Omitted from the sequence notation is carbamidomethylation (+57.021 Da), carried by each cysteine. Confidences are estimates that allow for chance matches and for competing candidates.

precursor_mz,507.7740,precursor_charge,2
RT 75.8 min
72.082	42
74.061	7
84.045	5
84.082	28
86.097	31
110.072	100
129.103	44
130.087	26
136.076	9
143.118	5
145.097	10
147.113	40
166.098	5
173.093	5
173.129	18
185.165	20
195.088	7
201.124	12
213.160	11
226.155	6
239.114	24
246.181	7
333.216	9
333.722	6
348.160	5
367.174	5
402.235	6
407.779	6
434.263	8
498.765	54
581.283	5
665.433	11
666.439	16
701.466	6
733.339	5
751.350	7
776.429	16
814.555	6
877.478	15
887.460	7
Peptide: HTGWVTSVK
Conf.: confident, 99%
Monoisotopic mass: 1013.5294 Da | Explained intensity: 71% | Bond coverage: 6 of 8 | Protein: Ribosome biogenesis protein WDR12 (WDR12, Q9GZL7) | Location: 341-349 | Taxon: Homo sapiens | Observed mass: 1013.533 Da | Order taken from the database: G3-V5
Annotation:
72.082	42 imm V
74.061	7 imm T
84.045	5 unknown
84.082	28 imm K-NH3
86.097	31 unknown
110.072	100 imm H
129.103	44 y1-H2O
130.087	26 y1-NH3
136.076	9 unknown
143.118	5 unknown
145.097	10 unknown
147.113	40 y1
166.098	5 unknown
173.093	5 unknown
173.129	18 internal-VT-CO
185.165	20 unknown
195.088	7 unknown
201.124	12 internal-VT
213.160	11 unknown
226.155	6 unknown
239.114	24 b2
246.181	7 y2
333.216	9 y3
333.722	6 unknown
348.160	5 unknown
367.174	5 unknown
402.235	6 unknown
407.779	6 unknown
434.263	8 y4
498.765	54 precursor-H2O++
581.283	5 b5
665.433	11 unknown
666.439	16 unknown
701.466	6 unknown
733.339	5 unknown
751.350	7 b7-H2O
776.429	16 y7
814.555	6 unknown
877.478	15 y8
887.460	7 unknown

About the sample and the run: The sample was prepared from Homo sapiens. Sample conditions: material: glioblastoma cell line cells. Fragmented using HCD.